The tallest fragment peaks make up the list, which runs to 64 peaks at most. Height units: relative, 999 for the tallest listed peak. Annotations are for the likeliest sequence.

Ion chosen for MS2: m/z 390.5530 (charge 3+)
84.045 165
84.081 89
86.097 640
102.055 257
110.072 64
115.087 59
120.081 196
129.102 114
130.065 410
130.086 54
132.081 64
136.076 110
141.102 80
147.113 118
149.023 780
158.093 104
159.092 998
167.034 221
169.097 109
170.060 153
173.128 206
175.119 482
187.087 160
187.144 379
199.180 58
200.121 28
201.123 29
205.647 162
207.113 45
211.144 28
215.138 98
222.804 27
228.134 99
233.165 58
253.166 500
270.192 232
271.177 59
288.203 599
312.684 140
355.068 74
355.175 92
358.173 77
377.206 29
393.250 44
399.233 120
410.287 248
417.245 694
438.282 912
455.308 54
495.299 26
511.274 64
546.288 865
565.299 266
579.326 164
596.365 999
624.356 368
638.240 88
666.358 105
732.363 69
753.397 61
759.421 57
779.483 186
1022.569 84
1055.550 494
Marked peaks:
mz,ion
175.12,y1
288.20,y2
417.25,y3
546.29,y4
732.36,y5
270.19,b2
438.28,b4
624.36,b5
312.68,b5^2+
753.40,b6
377.21,b6^2+
158.09,y1-NH3
271.18,y2-NH3
399.23,y3-H2O
200.12,y3-H2O^2+
358.17,y5-NH3^2+
253.17,b2-NH3
410.29,a4
596.37,a5
141.10,PA-CO internal
169.10,PA internal
355.18,PAW internal
511.27,RPAW internal
84.05,imm(E-H2O)
86.10,imm(L/I)
102.06,imm(E)
159.09,imm(W)
Suggested sequence: LRPAWEELR - 0.99
Molecular formula: C53H84N16O14
Theoretical neutral mass: 1168.6353 Da
Precursor error: +1.6 ppm
Matched intensity: 62%
Bonds covered: 6 of 8
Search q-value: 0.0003
Observed mass: 1168.637 Da

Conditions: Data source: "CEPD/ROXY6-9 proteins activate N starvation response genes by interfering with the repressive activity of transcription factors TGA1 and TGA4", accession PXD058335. Derived from Arabidopsis thaliana. Recorded for this sample: strain: Col-0; material: root; treatment: biotin 150 µM, 1 h; extract: streptavidin pull-down of biotinylated proteins. Proteins were proteolysed with trypsin. Spectrometer: Q Exactive HF. The software merged each recognised isotope cluster into one peak at charge 1.